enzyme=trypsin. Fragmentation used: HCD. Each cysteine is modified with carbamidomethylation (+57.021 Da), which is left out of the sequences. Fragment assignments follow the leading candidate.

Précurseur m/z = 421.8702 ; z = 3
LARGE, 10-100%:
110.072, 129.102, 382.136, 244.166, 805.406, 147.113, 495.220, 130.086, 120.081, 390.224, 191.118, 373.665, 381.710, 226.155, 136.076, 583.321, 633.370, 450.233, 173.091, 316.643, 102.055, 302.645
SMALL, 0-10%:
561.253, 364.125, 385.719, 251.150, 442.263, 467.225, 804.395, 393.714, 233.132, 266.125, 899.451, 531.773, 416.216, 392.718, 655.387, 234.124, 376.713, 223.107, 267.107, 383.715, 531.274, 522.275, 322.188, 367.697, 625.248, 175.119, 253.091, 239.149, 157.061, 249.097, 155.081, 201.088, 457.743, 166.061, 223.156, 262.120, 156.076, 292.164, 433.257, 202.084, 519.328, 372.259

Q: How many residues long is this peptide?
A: 11 residues.

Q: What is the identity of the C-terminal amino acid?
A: K, that is, lysine.

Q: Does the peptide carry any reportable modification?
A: The answer is no.

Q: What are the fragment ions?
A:
m/z 147.11: y1+
m/z 442.26: y4+
m/z 655.39: y6+
m/z 392.72: y7++
m/z 899.45: y8+
m/z 450.23: y8++
m/z 531.77: y9++
m/z 202.08: b2+
m/z 129.10: y1-H2O+
m/z 130.09: y1-NH3+
m/z 383.72: y7-H2O++
m/z 102.06: E immonium
m/z 136.08: Y immonium

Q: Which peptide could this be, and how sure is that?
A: NSYDEGRPPTK - 98%
Likely interfering peptide: HEDIHNFKPK (3+, m/z 422.22): y2+ 244.17, b2+ 267.11, y3+ 372.26, b3+ 382.14, b4+ 495.22, y4+ 519.33, y5+ 633.37